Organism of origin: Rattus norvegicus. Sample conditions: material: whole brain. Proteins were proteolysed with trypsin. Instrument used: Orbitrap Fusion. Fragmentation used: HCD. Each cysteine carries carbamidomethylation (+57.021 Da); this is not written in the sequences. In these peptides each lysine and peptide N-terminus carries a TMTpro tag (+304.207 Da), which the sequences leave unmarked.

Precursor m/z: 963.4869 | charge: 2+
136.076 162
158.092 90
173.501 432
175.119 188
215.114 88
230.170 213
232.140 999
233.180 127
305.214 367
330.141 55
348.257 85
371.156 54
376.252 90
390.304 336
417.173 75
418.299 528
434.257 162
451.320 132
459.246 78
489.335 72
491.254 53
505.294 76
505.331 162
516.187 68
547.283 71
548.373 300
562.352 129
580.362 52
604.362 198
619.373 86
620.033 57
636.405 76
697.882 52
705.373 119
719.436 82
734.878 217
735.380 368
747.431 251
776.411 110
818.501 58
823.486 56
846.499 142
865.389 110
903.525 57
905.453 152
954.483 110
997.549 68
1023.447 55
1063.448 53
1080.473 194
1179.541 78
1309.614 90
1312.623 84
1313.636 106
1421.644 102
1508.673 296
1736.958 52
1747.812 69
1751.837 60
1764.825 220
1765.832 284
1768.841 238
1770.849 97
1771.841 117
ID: ISGGQVGTGCGTLSDGR (secure, 99%)
Modified residues: only the fixed ones
Error: -0.3 ppm
Explained intensity: 49%
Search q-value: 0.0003
Species: Rattus norvegicus
Neutral mass: 1924.959 Da
Residues whose order the peaks leave open: T8-G9, C10-T12, L13-D15
Peak labels:
mz,ion
232.14,y2
418.30,b1
305.21,cleaved tag
390.30,a1
1508.67,y16
747.43,b5
1080.47,y11
175.12,y1
505.33,b2
846.50,b6
562.35,b3
954.48,p-H2O++
865.39,y8
1421.64,y15
158.09,y1-NH3
215.11,y2-NH3
619.37,b4
719.44,a5
1179.54,y12
417.17,y4-NH3
547.28,y5
818.50,a6
903.53,b7
1023.45,y10
330.14,y3-NH3
1063.45,y11-NH3